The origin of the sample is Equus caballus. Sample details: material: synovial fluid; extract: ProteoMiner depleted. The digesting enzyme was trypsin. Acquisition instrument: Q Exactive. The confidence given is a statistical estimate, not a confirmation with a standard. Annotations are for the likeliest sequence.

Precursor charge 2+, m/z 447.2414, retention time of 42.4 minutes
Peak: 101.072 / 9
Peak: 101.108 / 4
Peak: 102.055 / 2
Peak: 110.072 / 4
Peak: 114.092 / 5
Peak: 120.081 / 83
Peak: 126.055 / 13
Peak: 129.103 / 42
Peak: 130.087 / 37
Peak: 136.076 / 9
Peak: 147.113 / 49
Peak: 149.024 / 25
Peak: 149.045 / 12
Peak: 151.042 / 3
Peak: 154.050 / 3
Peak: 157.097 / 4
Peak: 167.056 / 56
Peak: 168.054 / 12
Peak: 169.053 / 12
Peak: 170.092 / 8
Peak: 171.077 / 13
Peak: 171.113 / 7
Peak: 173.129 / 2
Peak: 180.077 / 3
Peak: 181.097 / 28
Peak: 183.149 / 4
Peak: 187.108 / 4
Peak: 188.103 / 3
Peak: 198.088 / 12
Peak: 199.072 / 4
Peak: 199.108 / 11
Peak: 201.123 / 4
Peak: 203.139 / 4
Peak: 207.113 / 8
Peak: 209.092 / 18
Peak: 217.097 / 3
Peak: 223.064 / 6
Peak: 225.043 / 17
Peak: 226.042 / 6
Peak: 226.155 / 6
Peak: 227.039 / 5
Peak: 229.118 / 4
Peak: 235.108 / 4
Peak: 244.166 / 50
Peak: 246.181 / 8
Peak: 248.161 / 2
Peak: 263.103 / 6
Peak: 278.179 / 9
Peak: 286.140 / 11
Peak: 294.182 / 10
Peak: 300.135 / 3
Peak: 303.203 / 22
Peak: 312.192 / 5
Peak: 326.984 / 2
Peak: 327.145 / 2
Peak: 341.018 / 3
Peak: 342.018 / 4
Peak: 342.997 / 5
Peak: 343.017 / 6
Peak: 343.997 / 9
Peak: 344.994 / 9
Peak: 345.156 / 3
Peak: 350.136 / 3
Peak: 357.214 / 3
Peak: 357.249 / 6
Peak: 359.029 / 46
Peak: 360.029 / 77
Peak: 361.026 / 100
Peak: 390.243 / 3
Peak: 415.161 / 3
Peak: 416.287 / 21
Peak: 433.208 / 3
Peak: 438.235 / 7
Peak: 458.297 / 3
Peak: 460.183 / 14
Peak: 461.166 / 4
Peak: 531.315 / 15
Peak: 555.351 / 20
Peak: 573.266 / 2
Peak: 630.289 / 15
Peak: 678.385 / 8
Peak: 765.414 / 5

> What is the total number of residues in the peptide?
A total of 8 residues.

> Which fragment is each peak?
[(147.113, "y1 +K"), (246.181, "y2 +V"), (303.203, "y3 +G"), (416.287, "y4 +L"), (531.315, "y5 +D"), (678.385, "y6 +F"), (765.414, "y7 +S"), (129.103, "y1-H2O"), (130.087, "y1-NH3"), (198.088, "b2-H2O"), (199.072, "b2-NH3"), (345.156, "b3-H2O"), (460.183, "b4-H2O"), (461.166, "b4-NH3"), (573.266, "b5-H2O"), (630.289, "b6-H2O"), (101.072, "a1"), (188.103, "a2"), (438.235, "prec-H2O^2+"), (286.140, "int DLG"), (350.136, "int SFD"), (433.208, "int FDLG"), (101.108, "immonium K"), (120.081, "immonium F")]

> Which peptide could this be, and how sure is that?
* QSFDLGVK - high